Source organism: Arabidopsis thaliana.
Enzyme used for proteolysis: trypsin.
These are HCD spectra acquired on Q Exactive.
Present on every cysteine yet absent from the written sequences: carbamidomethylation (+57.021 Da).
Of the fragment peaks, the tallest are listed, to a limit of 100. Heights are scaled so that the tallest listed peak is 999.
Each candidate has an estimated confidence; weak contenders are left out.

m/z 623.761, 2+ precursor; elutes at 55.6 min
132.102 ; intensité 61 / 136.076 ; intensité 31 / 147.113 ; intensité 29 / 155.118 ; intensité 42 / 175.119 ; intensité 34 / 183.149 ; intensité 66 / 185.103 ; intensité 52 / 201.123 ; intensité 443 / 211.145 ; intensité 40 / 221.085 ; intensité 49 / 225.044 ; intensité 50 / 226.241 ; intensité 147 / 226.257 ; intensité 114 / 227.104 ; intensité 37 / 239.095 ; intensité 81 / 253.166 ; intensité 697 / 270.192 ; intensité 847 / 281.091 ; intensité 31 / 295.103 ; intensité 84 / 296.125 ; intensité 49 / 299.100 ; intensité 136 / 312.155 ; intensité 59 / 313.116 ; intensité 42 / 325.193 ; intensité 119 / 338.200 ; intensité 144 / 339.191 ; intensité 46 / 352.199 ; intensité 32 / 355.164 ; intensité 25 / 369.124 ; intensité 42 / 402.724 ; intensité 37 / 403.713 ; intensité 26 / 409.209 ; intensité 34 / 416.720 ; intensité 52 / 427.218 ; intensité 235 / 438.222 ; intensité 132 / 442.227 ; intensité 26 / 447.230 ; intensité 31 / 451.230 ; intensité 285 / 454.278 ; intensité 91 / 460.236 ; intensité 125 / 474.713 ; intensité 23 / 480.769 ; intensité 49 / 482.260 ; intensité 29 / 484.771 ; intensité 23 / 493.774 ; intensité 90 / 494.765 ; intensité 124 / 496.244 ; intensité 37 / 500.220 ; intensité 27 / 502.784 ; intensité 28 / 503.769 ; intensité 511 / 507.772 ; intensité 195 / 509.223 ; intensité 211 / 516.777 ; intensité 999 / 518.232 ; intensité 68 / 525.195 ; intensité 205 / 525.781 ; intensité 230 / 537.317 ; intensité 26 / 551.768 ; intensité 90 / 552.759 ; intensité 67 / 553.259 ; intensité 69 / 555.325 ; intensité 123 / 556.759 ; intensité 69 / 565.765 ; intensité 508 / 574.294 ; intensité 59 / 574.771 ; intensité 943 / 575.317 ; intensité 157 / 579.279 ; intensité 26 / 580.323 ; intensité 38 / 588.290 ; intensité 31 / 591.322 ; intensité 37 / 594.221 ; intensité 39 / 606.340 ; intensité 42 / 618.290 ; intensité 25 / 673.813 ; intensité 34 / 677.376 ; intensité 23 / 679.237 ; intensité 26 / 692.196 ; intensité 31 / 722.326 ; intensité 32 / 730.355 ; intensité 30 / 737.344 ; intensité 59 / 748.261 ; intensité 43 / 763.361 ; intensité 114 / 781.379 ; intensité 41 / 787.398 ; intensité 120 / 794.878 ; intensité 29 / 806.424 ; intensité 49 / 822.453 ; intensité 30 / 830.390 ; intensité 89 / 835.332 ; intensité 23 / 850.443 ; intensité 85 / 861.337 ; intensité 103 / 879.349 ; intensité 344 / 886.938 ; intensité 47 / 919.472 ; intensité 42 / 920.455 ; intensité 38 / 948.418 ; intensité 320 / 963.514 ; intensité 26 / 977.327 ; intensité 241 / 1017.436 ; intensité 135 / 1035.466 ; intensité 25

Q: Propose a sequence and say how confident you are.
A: IRPSTS[Phospho]PES[Phospho]L [very high]

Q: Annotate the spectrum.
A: precursor-H3PO4++ (574.77); b2 (270.19); b2-NH3 (253.17); y2-H3PO4 (201.12); y8-H3PO4 (879.35); b8 (948.42); y8 (977.33); y4-H3PO4 (427.22); b9-H3PO4++ (509.22); y4 (525.20); y2 (299.10); b9-H3PO4 (1017.44); b5 (555.33); b4 (454.28); b8-H3PO4 (850.44); y9-H3PO4++ (518.23); y1 (132.10); y5-H3PO4 (594.22); internal PE (227.10); b6 (722.33); y2-H2O (281.09); y5 (692.20); b5-H2O (537.32); internal PSTS[Phospho]PE (679.24); b8++ (474.71)

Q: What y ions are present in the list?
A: y1, y2, y4, y5 and y8.

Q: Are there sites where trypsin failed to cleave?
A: Count: 0.